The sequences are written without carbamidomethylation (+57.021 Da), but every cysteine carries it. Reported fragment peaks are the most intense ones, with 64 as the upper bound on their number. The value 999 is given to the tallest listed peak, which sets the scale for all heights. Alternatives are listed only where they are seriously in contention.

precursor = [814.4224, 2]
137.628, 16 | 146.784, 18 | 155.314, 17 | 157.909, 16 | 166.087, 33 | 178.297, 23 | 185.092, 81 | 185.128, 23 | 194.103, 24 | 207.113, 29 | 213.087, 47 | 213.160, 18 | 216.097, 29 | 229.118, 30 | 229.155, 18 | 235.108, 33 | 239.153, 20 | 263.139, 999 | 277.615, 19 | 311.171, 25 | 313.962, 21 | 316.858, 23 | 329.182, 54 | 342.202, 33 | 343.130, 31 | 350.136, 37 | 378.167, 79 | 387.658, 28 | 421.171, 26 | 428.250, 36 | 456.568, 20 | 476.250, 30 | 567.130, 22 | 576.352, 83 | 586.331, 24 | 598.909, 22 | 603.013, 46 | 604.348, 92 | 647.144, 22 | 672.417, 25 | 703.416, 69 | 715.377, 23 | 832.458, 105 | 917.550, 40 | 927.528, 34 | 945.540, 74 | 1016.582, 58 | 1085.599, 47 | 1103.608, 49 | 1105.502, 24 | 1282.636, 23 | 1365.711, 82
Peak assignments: y1 +F (166.087) | y2 +P (263.139) | y3 +D (378.167) | b5 (604.348) | b6 +V (703.416) | b7 +E (832.458) | b8 +L (945.540) | b9 +A (1016.582) | b10 +S (1103.608) | b12 +FD (1365.711) | b5-H2O (586.331) | b8-H2O (927.528) | b10-H2O (1085.599) | a5 (576.352) | a8 (917.550) | internal DP-CO (185.092) | internal LA (185.128) | internal FS-CO (207.113) | internal DP (213.087) | internal IV (213.160) | internal SQ (216.097) | internal VE (229.118) | internal FS (235.108) | internal SQI-H2O (311.171) | internal SQI (329.182) | internal IVE (342.202) | internal SFD (350.136) | internal ASFD (421.171) | internal SQIV (428.250) | internal FSQI (476.250)
Suggested sequence: KFSQIVELASFDPF - confident
PTMs: none
Calculated mass: 1626.8294 Da
Mass error: +0.5 ppm
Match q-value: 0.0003
Precursor neutral mass: 1626.830 Da

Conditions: Organism(s): Caenorhabditis elegans. The sample: strain: syp-4::ha(ie29); gfp::cosa-1(meIs8); genotype: HA-tagged SYP-4, GFP-tagged COSA-1; material: meiotic nuclei from germline; time: young adult (48 hours after L1); medium: peptone-enriched nematode growth medium with E. coli OP50; treatment: bait: anti-HA antibody (SYP-4::HA); extract: anti-HA immunoprecipitation, in-gel digestion. Digestion protease: chymotrypsin.